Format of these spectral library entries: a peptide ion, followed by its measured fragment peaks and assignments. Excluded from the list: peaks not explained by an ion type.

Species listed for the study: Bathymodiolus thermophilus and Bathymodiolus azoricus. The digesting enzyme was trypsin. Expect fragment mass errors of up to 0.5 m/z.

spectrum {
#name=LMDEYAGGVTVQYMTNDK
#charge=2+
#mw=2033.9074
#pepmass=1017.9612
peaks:
1099.5, 1.000 [y9]
1312.7, 0.868 [y12]
1313.6, 0.567 [y12 isotope]
936.5, 0.456 [b9]
899.4, 0.359 [y7]
723.3, 0.234 [b6]
771.5, 0.232 [y6]
998.5, 0.224 [y8]
1383.8, 0.220 [y13]
1255.7, 0.217 [y11]
937.4, 0.208 [b9 isotope]
1256.7, 0.190 [y11 isotope]
882.5, 0.174 [y7-NH3]
1136.6, 0.167 [b11]
608.4, 0.162 [y5]
1137.5, 0.146 [b11 isotope]
477.4, 0.141 [y4]
1198.6, 0.134 [y10]
1546.8, 0.116 [y14]
1558.6, 0.111 [b14]
1264.6, 0.100 [b12]
1427.6, 0.099 [b13]
624.4, 0.092 [a5]
772.6, 0.079 [y6 isotope]
1659.8, 0.079 [b15]
1118.6, 0.069 [b11-H2O]
1661.0, 0.069 [b15 isotope]
883.4, 0.063 [y7-NH3 isotope]
}
ID confidence: 99%

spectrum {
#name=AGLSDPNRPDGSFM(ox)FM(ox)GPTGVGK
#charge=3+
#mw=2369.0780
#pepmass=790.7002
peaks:
964.1, 1.000 [y18++]
1021.5, 0.604 [y19++]
1065.3, 0.468 [y20++]
1084.1, 0.273 [b21++]
444.2, 0.141 [b5]
1075.1, 0.130 [b21-H2O++]
731.6, 0.121 [b14++]
602.6, 0.112 [y11++]
643.2, 0.111 [y18+++]
780.2, 0.110 [y15++]
615.3, 0.101 [y7]
909.5, 0.100 [y9]
710.5, 0.089 [y20+++]
1056.6, 0.083 [y10]
762.3, 0.077 [y8]
529.0, 0.076 [y10++]
722.5, 0.070 [b14-H2O++]
878.4, 0.069 [b16++]
}
ID confidence: 99%